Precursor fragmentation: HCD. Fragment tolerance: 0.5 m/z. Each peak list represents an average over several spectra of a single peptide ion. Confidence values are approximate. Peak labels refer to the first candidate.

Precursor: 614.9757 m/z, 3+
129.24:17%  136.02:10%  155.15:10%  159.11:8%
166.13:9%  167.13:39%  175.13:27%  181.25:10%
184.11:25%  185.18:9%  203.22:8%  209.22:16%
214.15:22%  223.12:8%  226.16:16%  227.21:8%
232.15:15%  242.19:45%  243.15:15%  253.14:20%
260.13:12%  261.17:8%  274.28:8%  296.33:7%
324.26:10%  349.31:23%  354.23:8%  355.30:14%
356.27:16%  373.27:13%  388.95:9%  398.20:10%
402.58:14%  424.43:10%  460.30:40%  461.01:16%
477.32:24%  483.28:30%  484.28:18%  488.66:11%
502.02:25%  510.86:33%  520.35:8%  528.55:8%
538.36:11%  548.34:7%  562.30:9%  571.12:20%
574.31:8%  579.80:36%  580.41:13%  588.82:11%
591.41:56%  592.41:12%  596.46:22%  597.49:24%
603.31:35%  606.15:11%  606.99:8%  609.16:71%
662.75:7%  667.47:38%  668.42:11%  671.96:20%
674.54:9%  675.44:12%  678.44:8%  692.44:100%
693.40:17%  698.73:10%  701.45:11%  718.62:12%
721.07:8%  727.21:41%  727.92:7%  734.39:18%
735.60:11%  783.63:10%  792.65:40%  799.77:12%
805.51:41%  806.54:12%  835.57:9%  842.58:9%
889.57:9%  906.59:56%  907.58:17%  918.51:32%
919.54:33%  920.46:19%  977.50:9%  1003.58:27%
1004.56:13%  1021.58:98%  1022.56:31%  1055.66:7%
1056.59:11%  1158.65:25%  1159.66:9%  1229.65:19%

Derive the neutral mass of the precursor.
1841.905 Da, which is the difference m/z − 1.00728 multiplied by 3.

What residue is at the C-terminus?
R (arginine).

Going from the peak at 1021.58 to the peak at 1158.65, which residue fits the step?
The gap comes to 137.07. The residue that fits is histidine (H), residue mass 137.06.

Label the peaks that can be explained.
175.13 = y1 or y3(2+); 232.15 = a2; 242.19 = b2-H2O; 260.13 = b2; 296.33 = y5(2+); 349.31 = y3; 355.30 = b3-H2O; 356.27 = b3-NH3; 373.27 = b3; 460.30 = b8-H2O(2+) or y4-NH3; 477.32 = y4; 483.28 = b4-H2O; 510.86 = b9-H2O(2+) or y9(2+); 574.31 = y5-NH3; 579.80 = y10(2+); 591.41 = y5; 592.41 = y5+i; 596.46 = b5-H2O; 609.16 = prec-H2O(3+); 667.47 = b6-H2O; 671.96 = y12(2+); 692.44 = y6; 693.40 = y6+i; 792.65 = y14(2+); 805.51 = y7; 806.54 = y7+i; 889.57 = y8-NH3; 906.59 = y8; 907.58 = y8+i; 919.54 = b8-H2O; 920.46 = b8-H2O+i; 1021.58 = y9; 1022.56 = y9+i; 1158.65 = y10; 1159.66 = y10+i; 1229.65 = y11

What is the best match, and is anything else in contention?
QMLQIAHDTLTNQSSR, 0.99

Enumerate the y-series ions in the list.
y3, y4, y5, y6, y7, y8, y9, y10, y11, y12 and y14.

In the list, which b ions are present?
b2 and b3.

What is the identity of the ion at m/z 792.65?
At m/z 792.65: y14(2+), corresponding to the last 14 residues (LQIAHDTLTNQSSR), charge 2+.

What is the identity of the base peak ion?
Peak m/z 692.44 -> y6: the last 6 residues (TNQSSR), charge 1+.